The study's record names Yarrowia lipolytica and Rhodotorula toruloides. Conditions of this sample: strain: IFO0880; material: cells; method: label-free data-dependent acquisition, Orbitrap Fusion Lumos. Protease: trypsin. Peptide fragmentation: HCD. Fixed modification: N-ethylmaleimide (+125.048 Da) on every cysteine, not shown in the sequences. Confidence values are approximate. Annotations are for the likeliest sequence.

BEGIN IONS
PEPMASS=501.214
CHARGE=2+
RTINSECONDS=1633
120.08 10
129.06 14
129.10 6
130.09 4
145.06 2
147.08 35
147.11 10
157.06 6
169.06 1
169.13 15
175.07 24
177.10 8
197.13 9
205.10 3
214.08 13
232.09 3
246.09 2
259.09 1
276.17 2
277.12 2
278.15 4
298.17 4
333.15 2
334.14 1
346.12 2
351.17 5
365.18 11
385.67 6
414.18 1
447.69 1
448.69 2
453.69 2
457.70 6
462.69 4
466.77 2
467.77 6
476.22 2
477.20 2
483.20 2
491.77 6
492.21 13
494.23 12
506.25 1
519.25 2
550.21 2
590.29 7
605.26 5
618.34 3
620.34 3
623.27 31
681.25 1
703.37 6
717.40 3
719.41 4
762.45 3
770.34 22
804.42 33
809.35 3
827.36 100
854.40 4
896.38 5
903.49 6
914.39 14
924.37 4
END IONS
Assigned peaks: 120.08 (imm F), 129.10 (y1-H2O), 130.09 (y1-NH3), 145.06 (int(SG)), 147.08 (a2), 147.11 (y1), 157.06 (b2-H2O), 175.07 (b2), 177.10 (int(GF-CO)), 205.10 (int(GF)), 214.08 (b3-H2O), 232.09 (b3), 259.09 (int(EE)), 277.12 (int(FE)), 278.15 (y2), 334.14 (int(GFE)), 346.12 (int(EES)), 365.18 (y3), 385.67 (y6^2+), 414.18 (y7^2+), 448.69 (y8-H2O^2+), 457.70 (y8^2+), 476.22 (y4-H2O), 477.20 (y4-NH3), 492.21 (precursor-H2O^2+), 494.23 (y4), 605.26 (y5-H2O), 623.27 (y5), 770.34 (y6), 809.35 (y7-H2O), 827.36 (y7), 896.38 (y8-H2O), 914.39 (y8)
First choice: SSGFEESMK
Match confidence: almost certain, 99%
Modifications: none | Chemical formula: C41H64N10O17S | Explained intensity: 70% | Neutral mass: 1000.413 Da | Order taken from the database: none